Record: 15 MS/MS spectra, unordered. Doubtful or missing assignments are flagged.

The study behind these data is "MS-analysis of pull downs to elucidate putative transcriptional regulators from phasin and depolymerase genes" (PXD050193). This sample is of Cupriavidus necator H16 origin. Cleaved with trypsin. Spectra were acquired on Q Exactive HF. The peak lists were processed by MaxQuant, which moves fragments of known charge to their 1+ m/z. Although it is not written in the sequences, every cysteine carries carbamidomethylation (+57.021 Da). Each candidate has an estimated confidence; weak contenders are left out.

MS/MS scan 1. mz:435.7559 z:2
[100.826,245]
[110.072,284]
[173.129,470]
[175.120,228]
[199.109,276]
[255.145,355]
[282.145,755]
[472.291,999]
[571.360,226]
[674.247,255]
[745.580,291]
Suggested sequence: LGEVLPSR
Conf.: 0.75
Next best: none in contention
Identified fragments:
[100.826,245] (none)
[110.072,284] (none)
[173.129,470] (none)
[175.120,228] (y1)
[199.109,276] (none)
[255.145,355] (none)
[282.145,755] (b3-18)
[472.291,999] (y4)
[571.360,226] (y5)
[674.247,255] (none)
[745.580,291] (none)

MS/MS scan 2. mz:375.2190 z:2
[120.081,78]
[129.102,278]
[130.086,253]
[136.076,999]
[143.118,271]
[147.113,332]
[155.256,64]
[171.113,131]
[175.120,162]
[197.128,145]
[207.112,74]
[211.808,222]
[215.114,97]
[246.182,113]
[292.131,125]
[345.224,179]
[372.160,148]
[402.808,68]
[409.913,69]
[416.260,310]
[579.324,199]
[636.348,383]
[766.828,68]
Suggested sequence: LGYAIGR
Conf.: 0.90
Next best: none in contention
Molecular formula: C34H56N10O9; Backbone bonds with an ion: 5 of 6; Species: Cupriavidus necator
Identified fragments:
[120.081,78] (none)
[129.102,278] (none)
[130.086,253] (none)
[136.076,999] (Y immonium)
[143.118,271] (a2)
[147.113,332] (none)
[155.256,64] (none)
[171.113,131] (b2)
[175.120,162] (y1)
[197.128,145] (none)
[207.112,74] (none)
[211.808,222] (none)
[215.114,97] (y2-17)
[246.182,113] (none)
[292.131,125] (int GYA)
[345.224,179] (y3)
[372.160,148] (none)
[402.808,68] (none)
[409.913,69] (none)
[416.260,310] (y4)
[579.324,199] (y5)
[636.348,383] (y6)
[766.828,68] (none)

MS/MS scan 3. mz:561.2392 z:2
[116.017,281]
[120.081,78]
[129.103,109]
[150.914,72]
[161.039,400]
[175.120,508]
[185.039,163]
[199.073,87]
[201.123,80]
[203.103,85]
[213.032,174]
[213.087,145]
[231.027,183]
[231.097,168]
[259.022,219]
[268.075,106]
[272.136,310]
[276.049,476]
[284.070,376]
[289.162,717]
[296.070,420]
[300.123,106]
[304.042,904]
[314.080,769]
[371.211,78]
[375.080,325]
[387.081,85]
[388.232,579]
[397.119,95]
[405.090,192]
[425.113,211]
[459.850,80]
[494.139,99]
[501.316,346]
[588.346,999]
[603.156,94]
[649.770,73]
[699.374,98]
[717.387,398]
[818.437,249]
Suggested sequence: none found

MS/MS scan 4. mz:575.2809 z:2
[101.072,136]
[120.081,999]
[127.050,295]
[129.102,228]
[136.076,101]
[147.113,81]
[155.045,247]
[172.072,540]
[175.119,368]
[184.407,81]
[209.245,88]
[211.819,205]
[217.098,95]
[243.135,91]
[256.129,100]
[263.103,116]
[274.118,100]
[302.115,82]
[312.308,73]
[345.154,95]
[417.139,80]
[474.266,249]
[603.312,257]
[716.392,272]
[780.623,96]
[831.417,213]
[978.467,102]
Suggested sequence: no peptide assigned

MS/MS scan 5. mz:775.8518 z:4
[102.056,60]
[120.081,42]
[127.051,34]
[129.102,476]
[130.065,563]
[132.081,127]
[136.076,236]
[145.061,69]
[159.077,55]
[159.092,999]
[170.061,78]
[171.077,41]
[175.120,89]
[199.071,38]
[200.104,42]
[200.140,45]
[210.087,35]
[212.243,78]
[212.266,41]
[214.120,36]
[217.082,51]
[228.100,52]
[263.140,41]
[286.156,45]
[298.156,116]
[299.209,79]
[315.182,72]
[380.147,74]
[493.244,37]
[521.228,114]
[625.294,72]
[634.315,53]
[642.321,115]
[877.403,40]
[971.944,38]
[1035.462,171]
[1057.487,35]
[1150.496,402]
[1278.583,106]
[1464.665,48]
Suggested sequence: no reliable match

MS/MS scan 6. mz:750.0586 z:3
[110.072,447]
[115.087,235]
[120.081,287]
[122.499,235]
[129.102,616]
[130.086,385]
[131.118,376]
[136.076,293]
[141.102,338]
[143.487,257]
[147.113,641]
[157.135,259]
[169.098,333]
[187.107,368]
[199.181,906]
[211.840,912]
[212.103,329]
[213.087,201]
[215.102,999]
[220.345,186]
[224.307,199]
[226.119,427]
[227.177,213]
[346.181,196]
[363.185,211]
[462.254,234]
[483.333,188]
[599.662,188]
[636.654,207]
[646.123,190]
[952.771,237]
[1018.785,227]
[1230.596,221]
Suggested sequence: unassigned

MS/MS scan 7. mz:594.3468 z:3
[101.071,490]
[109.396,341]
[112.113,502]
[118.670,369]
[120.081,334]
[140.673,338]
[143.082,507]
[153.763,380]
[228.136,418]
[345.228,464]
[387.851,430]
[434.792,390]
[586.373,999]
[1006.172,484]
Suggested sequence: AADGQLVTLVQVAGLVAR
Conf.: 0.35
Next best: none in contention
Identified fragments:
[101.071,490] (Q immonium)
[109.396,341] (none)
[112.113,502] (none)
[118.670,369] (none)
[120.081,334] (none)
[140.673,338] (none)
[143.082,507] (b2)
[153.763,380] (none)
[228.136,418] (int VAG)
[345.228,464] (y3)
[387.851,430] (none)
[434.792,390] (none)
[586.373,999] (y6)
[1006.172,484] (none)

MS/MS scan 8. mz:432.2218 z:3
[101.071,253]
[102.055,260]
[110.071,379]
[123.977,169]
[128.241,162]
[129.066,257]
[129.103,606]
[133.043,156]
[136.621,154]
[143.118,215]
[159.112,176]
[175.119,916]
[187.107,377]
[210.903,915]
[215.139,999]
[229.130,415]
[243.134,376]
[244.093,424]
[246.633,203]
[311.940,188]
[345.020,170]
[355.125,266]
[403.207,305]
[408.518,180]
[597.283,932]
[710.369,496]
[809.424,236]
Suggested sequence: LEQDVLGHNNR
Conf.: 0.95
Next best: none in contention
Molecular formula: C53H87N19O19; Backbone bonds with an ion: 6 of 10; Species: Cupriavidus necator
Identified fragments:
[101.071,253] (Q immonium)
[102.055,260] (E immonium)
[110.071,379] (H immonium)
[123.977,169] (none)
[128.241,162] (none)
[129.066,257] (none)
[129.103,606] (none)
[133.043,156] (none)
[136.621,154] (none)
[143.118,215] (none)
[159.112,176] (none)
[175.119,916] (y1)
[187.107,377] (none)
[210.903,915] (none)
[215.139,999] (a2)
[229.130,415] (none)
[243.134,376] (b2)
[244.093,424] (int QD)
[246.633,203] (none)
[311.940,188] (none)
[345.020,170] (none)
[355.125,266] (none)
[403.207,305] (y3)
[408.518,180] (none)
[597.283,932] (y5)
[710.369,496] (y6)
[809.424,236] (y7)

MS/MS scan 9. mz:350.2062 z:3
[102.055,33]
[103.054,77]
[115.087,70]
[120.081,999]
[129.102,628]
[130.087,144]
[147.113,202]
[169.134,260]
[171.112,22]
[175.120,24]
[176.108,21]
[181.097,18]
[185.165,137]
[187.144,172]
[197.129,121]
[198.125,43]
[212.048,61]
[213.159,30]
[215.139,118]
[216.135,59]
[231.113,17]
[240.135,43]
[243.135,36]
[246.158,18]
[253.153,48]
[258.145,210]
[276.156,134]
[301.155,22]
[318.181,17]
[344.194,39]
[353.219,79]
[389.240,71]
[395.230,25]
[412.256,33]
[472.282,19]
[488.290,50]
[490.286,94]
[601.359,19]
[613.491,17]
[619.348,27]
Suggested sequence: SKPVFTLEK
Conf.: 0.98
Next best: none in contention
Molecular formula: C49H81N11O14; Backbone bonds with an ion: 6 of 8; Species: Cupriavidus necator
Identified fragments:
[102.055,33] (E immonium)
[103.054,77] (none)
[115.087,70] (none)
[120.081,999] (F immonium)
[129.102,628] (y1-18)
[130.087,144] (y1-17)
[147.113,202] (y1)
[169.134,260] (int PV-28)
[171.112,22] (none)
[175.120,24] (none)
[176.108,21] (none)
[181.097,18] (none)
[185.165,137] (none)
[187.144,172] (int TL-28)
[197.129,121] (int PV)
[198.125,43] (b2-18)
[212.048,61] (none)
[213.159,30] (none)
[215.139,118] (int TL)
[216.135,59] (b2)
[231.113,17] (none)
[240.135,43] (none)
[243.135,36] (int LE)
[246.158,18] (none)
[253.153,48] (none)
[258.145,210] (y2-18)
[276.156,134] (y2)
[301.155,22] (none)
[318.181,17] (none)
[344.194,39] (int PVF)
[353.219,79] (none)
[389.240,71] (y3)
[395.230,25] (b4-17)
[412.256,33] (b4)
[472.282,19] (y4-18)
[488.290,50] (none)
[490.286,94] (y4)
[601.359,19] (none)
[613.491,17] (none)
[619.348,27] (y5-18)

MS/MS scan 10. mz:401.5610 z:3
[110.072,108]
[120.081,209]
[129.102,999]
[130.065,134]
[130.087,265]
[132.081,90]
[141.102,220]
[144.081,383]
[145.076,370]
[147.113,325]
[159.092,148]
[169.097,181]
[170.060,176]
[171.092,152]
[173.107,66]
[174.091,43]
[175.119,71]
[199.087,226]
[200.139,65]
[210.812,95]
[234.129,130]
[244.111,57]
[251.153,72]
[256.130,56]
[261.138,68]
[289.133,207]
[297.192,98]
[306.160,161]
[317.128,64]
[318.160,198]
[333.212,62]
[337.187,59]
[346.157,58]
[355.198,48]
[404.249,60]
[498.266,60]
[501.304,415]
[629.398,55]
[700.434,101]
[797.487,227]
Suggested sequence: unidentified

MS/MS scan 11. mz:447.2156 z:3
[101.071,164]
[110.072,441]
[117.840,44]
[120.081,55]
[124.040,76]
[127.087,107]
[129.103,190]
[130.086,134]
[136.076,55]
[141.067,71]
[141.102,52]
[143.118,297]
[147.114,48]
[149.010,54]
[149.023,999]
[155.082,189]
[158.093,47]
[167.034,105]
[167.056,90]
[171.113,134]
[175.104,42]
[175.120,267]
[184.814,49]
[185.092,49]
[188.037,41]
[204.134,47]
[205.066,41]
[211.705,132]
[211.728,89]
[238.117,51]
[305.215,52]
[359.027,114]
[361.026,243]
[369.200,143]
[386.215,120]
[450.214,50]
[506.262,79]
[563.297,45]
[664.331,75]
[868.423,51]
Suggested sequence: VAPGM(ox)GFGTHGHR
Conf.: 0.90
Next best: none in contention
Molecular formula: C57H86N20O16S; Backbone bonds with an ion: 6 of 12; Species: Cupriavidus necator
Identified fragments:
[101.071,164] (none)
[110.072,441] (H immonium)
[117.840,44] (none)
[120.081,55] (F immonium)
[124.040,76] (none)
[127.087,107] (none)
[129.103,190] (none)
[130.086,134] (none)
[136.076,55] (none)
[141.067,71] (none)
[141.102,52] (none)
[143.118,297] (a2)
[147.114,48] (none)
[149.010,54] (none)
[149.023,999] (none)
[155.082,189] (none)
[158.093,47] (y1-17)
[167.034,105] (none)
[167.056,90] (none)
[171.113,134] (b2)
[175.104,42] (none)
[175.120,267] (y1)
[184.814,49] (none)
[185.092,49] (none)
[188.037,41] (none)
[204.134,47] (none)
[205.066,41] (none)
[211.705,132] (none)
[211.728,89] (none)
[238.117,51] (none)
[305.215,52] (none)
[359.027,114] (none)
[361.026,243] (none)
[369.200,143] (y3)
[386.215,120] (none)
[450.214,50] (none)
[506.262,79] (y4)
[563.297,45] (none)
[664.331,75] (y6)
[868.423,51] (y8)

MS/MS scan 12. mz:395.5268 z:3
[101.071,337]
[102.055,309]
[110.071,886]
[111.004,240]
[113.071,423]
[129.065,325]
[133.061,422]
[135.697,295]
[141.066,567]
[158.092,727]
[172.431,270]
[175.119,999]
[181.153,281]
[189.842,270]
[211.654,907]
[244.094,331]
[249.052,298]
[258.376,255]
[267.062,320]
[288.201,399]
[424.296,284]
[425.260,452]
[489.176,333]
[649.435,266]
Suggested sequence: not identified

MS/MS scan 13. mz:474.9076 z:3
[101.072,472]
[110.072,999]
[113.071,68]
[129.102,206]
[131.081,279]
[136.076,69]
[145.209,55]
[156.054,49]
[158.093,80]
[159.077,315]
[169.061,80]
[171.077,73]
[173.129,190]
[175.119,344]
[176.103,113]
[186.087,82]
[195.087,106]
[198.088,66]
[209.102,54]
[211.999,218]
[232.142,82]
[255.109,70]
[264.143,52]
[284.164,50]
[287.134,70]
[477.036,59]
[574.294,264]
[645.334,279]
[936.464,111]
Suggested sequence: TGQSIPGHAGGVADR
Conf.: 0.90
Next best: none in contention
Molecular formula: C58H95N21O21; Backbone bonds with an ion: 6 of 14; Species: Cupriavidus necator
Identified fragments:
[101.072,472] (Q immonium)
[110.072,999] (H immonium)
[113.071,68] (none)
[129.102,206] (none)
[131.081,279] (a2)
[136.076,69] (none)
[145.209,55] (none)
[156.054,49] (none)
[158.093,80] (y1-17)
[159.077,315] (b2)
[169.061,80] (none)
[171.077,73] (none)
[173.129,190] (none)
[175.119,344] (y1)
[176.103,113] (none)
[186.087,82] (int GQ)
[195.087,106] (int GH)
[198.088,66] (none)
[209.102,54] (int HA)
[211.999,218] (none)
[232.142,82] (none)
[255.109,70] (none)
[264.143,52] (none)
[284.164,50] (none)
[287.134,70] (b3)
[477.036,59] (none)
[574.294,264] (y6)
[645.334,279] (y7)
[936.464,111] (y10)

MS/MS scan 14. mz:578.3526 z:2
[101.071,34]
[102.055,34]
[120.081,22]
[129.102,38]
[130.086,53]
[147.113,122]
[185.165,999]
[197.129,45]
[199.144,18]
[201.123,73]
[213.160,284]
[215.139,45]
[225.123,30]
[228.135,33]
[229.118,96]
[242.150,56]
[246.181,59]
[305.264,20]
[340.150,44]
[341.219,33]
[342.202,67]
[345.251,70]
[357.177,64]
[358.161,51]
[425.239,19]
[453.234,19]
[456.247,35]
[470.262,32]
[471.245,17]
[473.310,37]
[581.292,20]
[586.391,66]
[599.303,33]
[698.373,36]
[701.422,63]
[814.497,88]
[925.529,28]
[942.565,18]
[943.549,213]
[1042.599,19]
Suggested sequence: IVELGEVVLGK
Conf.: 0.85
Next best: none in contention
Molecular formula: C53H94N12O16; Backbone bonds with an ion: 5 of 10; Species: Cupriavidus necator
Identified fragments:
[101.071,34] (none)
[102.055,34] (E immonium)
[120.081,22] (none)
[129.102,38] (y1-18)
[130.086,53] (y1-17)
[147.113,122] (y1)
[185.165,999] (a2)
[197.129,45] (none)
[199.144,18] (int VV)
[201.123,73] (int VE-28)
[213.160,284] (b2)
[215.139,45] (none)
[225.123,30] (none)
[228.135,33] (none)
[229.118,96] (int VE)
[242.150,56] (none)
[246.181,59] (none)
[305.264,20] (none)
[340.150,44] (none)
[341.219,33] (none)
[342.202,67] (b3)
[345.251,70] (none)
[357.177,64] (none)
[358.161,51] (none)
[425.239,19] (none)
[453.234,19] (none)
[456.247,35] (none)
[470.262,32] (none)
[471.245,17] (none)
[473.310,37] (none)
[581.292,20] (none)
[586.391,66] (none)
[599.303,33] (none)
[698.373,36] (none)
[701.422,63] (y7)
[814.497,88] (y8)
[925.529,28] (y9-18)
[942.565,18] (none)
[943.549,213] (y9)
[1042.599,19] (y10)

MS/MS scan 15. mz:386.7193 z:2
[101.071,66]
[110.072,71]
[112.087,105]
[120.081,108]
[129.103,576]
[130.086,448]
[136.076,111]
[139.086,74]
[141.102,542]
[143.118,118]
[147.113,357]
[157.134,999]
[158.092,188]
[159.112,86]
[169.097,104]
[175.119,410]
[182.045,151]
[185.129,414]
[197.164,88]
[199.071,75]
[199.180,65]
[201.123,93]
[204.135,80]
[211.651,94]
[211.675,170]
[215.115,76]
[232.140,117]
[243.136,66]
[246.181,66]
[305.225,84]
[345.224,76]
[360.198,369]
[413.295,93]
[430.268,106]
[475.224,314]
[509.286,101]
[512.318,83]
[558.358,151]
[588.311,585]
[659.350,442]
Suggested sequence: LALDNAR
Conf.: 0.85
Next best: none in contention
Molecular formula: C32H57N11O11; Backbone bonds with an ion: 5 of 6; Species: Cupriavidus necator
Identified fragments:
[101.071,66] (none)
[110.072,71] (none)
[112.087,105] (R-17 immonium)
[120.081,108] (none)
[129.103,576] (none)
[130.086,448] (none)
[136.076,111] (none)
[139.086,74] (none)
[141.102,542] (none)
[143.118,118] (none)
[147.113,357] (none)
[157.134,999] (a2)
[158.092,188] (y1-17)
[159.112,86] (none)
[169.097,104] (none)
[175.119,410] (y1)
[182.045,151] (none)
[185.129,414] (b2)
[197.164,88] (none)
[199.071,75] (none)
[199.180,65] (none)
[201.123,93] (none)
[204.135,80] (none)
[211.651,94] (none)
[211.675,170] (none)
[215.115,76] (none)
[232.140,117] (none)
[243.136,66] (none)
[246.181,66] (none)
[305.225,84] (none)
[345.224,76] (none)
[360.198,369] (y3)
[413.295,93] (none)
[430.268,106] (none)
[475.224,314] (y4)
[509.286,101] (none)
[512.318,83] (none)
[558.358,151] (none)
[588.311,585] (y5)
[659.350,442] (y6)